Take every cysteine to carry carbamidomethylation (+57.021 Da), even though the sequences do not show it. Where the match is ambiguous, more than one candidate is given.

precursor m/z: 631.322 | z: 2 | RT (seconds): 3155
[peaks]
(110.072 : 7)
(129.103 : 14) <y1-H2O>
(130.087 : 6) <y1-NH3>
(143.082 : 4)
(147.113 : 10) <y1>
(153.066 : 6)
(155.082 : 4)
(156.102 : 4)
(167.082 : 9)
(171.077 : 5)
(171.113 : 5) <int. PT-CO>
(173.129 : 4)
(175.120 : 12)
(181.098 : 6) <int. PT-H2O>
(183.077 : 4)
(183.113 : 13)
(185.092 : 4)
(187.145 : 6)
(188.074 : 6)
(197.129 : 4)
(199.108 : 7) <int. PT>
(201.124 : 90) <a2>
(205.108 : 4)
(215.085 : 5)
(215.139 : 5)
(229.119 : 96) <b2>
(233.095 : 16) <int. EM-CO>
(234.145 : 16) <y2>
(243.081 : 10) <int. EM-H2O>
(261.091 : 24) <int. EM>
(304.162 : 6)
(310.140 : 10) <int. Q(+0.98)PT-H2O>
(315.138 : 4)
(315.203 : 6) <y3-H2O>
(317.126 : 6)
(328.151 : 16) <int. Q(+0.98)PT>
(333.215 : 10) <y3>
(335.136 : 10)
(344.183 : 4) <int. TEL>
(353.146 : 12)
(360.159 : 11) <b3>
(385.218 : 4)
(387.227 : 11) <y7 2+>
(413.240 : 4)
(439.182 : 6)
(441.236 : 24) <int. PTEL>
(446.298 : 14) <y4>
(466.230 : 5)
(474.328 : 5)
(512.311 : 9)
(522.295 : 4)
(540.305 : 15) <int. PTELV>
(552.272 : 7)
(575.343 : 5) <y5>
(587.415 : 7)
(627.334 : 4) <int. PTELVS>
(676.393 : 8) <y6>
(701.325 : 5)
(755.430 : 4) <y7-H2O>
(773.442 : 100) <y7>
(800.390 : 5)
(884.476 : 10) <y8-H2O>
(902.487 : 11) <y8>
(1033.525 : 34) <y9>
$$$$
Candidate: VEMQ(+0.98)PTELVSK, probability 99%
Elemental formula: C54H92N12O20S; Calculated monoisotopic mass: 1260.6272 Da; Explained intensity: 75%; Bond coverage: 9 of 10; Source protein: Band 4.1-like protein 2 (EPB41L2, O43491); Protein positions: 161-171; Precursor neutral mass: 1260.629 Da

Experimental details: The sample analysed here came from Homo sapiens. The peptides come from proteins digested with trypsin. Which fragmentation method? HCD.